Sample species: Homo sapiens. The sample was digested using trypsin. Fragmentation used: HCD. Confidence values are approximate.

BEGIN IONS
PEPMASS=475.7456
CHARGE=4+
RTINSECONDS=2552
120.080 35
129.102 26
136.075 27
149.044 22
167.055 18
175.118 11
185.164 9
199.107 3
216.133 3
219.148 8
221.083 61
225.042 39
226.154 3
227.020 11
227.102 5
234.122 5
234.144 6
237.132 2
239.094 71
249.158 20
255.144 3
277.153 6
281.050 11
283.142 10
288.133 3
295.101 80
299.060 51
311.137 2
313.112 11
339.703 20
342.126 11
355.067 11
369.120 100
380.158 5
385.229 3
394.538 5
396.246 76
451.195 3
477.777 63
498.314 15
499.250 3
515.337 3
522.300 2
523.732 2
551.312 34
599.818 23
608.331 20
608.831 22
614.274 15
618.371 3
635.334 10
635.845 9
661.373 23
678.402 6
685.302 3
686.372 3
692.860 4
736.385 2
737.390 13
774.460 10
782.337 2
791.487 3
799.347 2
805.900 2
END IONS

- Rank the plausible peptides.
  GSKPEDANFYLYLRAR, almost certain

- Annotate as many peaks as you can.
  175.118 → y1
515.337 → y4
678.402 → y5
339.703 → y5 2+
791.487 → y6
396.246 → y6 2+
477.777 → y7 2+
551.312 → y8 2+
608.331 → y9 2+
499.250 → b5
614.274 → b6
799.347 → b8
385.229 → y3-NH3
498.314 → y4-NH3
661.373 → y5-NH3
774.460 → y6-NH3
599.818 → y9-NH3 2+
635.334 → y10-NH3 2+
805.900 → y13-NH3 2+
255.144 → b3-H2O
782.337 → b8-NH3
342.126 → int. PED
120.080 → immonium F
136.075 → immonium Y
608.831 → y9 2+ 13C

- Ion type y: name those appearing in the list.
  y1, y4, y5, y6, y7, y8 and y9.